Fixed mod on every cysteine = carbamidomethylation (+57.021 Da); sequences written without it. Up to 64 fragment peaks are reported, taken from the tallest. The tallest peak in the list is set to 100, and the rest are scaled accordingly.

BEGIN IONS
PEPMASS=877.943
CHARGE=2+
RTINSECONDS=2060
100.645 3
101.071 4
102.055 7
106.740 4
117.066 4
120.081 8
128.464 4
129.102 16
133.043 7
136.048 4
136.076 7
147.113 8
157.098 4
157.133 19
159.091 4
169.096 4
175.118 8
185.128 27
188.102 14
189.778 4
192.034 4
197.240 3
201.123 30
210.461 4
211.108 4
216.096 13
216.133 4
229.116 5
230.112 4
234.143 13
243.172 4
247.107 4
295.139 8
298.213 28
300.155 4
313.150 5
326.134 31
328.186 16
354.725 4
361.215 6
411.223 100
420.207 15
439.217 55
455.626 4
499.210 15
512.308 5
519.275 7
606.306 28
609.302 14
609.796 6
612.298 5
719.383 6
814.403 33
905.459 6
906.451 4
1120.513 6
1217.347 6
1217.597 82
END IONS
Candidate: (-17.03)-QVDIVPSQGEISVGESK, probability 99%
Modified residues: cyclisation to pyroglutamate on the N-terminus
Molecular formula: C75H123N19O29
Monoisotopic mass: 1753.8734 Da
Protein's organism: Homo sapiens
Observed mass: 1753.871 Da
Stretches of unproven order: Q1-V2, P6-Q8, G9-E10, G14-E15
Annotation:
| m/z | ion |
|---|---|
| 411.22 | a4 |
| 1217.60 | y12 |
| 439.22 | b4 |
| 326.13 | b3 |
| 606.31 | y6 |
| 129.10 | y1-H2O |
| 328.19 | int VDI |
| 499.21 | int PSQGE |
| 420.21 | y4 |
| 609.30 | y12 2+ |
| 234.14 | y2 |
| 295.14 | int PSQ-H2O |
| 147.11 | y1 |
| 519.28 | y5 |
| 102.06 | imm E |
| 905.46 | y9 |
| 719.38 | y7 |
| 612.30 | int PSQGEI |
| 313.15 | int PSQ |
| 101.07 | imm Q |
| 300.16 | int GEI |
| 211.11 | b2 |
| 216.13 | y2-H2O |

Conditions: The sample was sourced from Homo sapiens. Recorded for this sample: run type: fraction series; material: post-mortem brain tissue; clinical group: dementia; fraction: ERLIC fraction 16. Precursors were fragmented using HCD.